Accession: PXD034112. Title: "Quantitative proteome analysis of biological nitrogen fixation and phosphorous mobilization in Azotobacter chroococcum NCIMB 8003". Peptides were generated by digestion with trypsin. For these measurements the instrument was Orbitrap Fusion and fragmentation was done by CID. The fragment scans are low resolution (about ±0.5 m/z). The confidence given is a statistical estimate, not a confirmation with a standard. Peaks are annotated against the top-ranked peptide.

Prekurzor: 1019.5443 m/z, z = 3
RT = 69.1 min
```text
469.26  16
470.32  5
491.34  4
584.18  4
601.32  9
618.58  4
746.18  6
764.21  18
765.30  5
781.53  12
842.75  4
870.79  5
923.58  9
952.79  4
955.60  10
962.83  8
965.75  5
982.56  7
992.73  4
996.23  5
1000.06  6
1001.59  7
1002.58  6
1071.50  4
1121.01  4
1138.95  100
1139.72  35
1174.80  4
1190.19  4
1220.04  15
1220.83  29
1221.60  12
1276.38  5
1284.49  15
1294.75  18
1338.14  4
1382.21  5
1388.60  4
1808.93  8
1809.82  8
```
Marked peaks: y4 469.26 | y5 +D 584.18 | y8 +PEI 923.58 | y21^2 1138.95 | y22^2 +Y 1220.04 | y23^2 +Q 1284.49 | b5 618.58 | b6 +Y 781.53 | b5-NH3 601.32 | b6-NH3 764.21 | b23^2 or a11 1294.75 | y4 M+1 470.32 | b6-NH3 M+1 765.30
Call: LDNFQYPTTNQGLEALVTKPEIDPQPK, 0.60
Measured neutral mass: 3055.611 Da